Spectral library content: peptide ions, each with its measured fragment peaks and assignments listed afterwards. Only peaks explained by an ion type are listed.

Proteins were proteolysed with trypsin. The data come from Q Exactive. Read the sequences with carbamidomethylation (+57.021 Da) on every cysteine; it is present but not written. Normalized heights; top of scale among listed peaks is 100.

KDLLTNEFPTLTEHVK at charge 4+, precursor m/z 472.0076
226.118[13] b2-H2O
244.129[55] b2
246.181[10] y2
339.202[12] b3-H2O
342.202[19] internal DLL
357.214[71] b3
366.177[10] internal EHV
368.156[34] internal TEH
383.240[38] y3
470.299[35] b4
494.265[11] y4-H2O
512.289[12] y4
613.331[82] y5
726.412[82] y6
797.417[22] b7-NH3
809.460[13] y7-H2O
827.463[100] y7
924.530[16] y8
ID confidence: almost certain, 99%

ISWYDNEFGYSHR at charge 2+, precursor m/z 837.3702
159.092[100] Imm-W
175.119[28] y1
201.123[6] b2
246.124[8] internal SW-CO
274.119[19] internal SW
312.177[6] y2
369.192[10] b3-H2O
399.209[9] y3
562.273[8] y4
619.292[49] y5
766.363[70] y6
895.396[9] y7
1009.448[45] y8
1124.475[87] y9
1287.534[17] y10
ID confidence: almost certain, 99%

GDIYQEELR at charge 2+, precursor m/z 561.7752
158.092[5] y1-NH3
173.055[4] b2
175.119[20] y1
258.109[1] internal QE
258.144[5] a3
271.176[4] y2-NH3
286.139[9] b3
288.203[23] y2
292.129[7] internal YQ
369.140[1] internal QEE-H2O
387.149[1] internal QEE
399.233[1] y3-H2O
417.244[11] y3
528.279[4] y4-H2O
546.287[34] y4
656.336[9] y5-H2O
657.323[27] y5-NH3
674.346[52] y5
819.394[4] y6-H2O
820.386[4] y6-NH3
837.409[100] y6
950.491[6] y7
ID confidence: almost certain, 99%